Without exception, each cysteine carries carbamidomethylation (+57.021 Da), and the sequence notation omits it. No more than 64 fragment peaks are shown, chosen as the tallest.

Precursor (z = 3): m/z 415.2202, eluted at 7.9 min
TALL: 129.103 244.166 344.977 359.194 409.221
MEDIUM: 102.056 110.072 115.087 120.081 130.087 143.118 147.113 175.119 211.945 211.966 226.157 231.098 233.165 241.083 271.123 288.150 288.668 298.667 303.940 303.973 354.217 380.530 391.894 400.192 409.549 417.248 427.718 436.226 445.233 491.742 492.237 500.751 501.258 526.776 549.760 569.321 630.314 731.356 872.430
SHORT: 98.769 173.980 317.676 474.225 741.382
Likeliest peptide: MRKPTEEQPK
Confidence in the match: firm, 99%
Next best: n/a
Modified residues: none
Calculated mass: 1242.6391 Da
Species: Mus musculus
Measured neutral mass: 1242.639 Da
Stretches of unproven order: M1-R2, K3-P4
Interpreted peaks: immonium E at 102.056, y1-H2O+ at 129.103, y1-NH3+ at 130.087, y1+ at 147.113, y2-H2O+ at 226.157, y2+ at 244.166, b2-NH3+ at 271.123, b2+ at 288.150, b5-H2O++ at 298.667, y3-H2O+ at 354.217, p-H2O+++ at 409.221, p-NH3+++ at 409.549, b7-H2O++ at 427.718, b8-H2O++ at 491.742, b8-NH3++ at 492.237, b8++ at 500.751, y4+ at 501.258, y5+ at 630.314, y6+ at 731.356, b7+ at 872.430

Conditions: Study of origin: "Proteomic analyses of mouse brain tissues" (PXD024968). Sample source (organism): Mus musculus. Digestion was done with trypsin. Spectra were recorded on Q Exactive HF using HCD fragmentation.